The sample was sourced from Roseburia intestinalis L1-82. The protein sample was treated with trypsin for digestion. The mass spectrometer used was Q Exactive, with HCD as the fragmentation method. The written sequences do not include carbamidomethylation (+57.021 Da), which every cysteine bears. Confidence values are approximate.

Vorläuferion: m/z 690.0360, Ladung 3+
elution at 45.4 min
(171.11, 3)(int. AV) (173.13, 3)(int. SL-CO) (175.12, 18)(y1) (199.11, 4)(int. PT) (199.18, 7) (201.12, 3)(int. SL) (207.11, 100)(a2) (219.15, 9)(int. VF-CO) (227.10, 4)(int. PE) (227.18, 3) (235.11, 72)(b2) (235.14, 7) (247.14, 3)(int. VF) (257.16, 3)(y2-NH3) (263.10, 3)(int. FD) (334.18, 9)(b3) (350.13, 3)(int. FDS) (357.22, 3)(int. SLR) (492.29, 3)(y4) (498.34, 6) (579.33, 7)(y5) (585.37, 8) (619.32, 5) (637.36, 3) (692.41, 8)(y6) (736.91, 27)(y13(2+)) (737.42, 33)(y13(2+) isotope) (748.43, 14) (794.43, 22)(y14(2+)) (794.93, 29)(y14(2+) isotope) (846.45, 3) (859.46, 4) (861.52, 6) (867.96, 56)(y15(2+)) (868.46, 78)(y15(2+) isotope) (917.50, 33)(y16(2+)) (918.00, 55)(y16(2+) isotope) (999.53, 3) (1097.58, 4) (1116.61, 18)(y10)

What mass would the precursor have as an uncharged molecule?
Mass (neutral) 2067.086 Da, computed as (m/z − 1.00728) × 3.

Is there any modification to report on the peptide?
Nope.

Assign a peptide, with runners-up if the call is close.
AYVFDSLRPTPELSFAVR
Reliability: very strong

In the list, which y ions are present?
y1, y4, y5, y6, y10, y13, y14, y15 and y16.

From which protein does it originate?
Phosphoglucomutase (pgcA_1, C7G6G9), residues 115 to 132.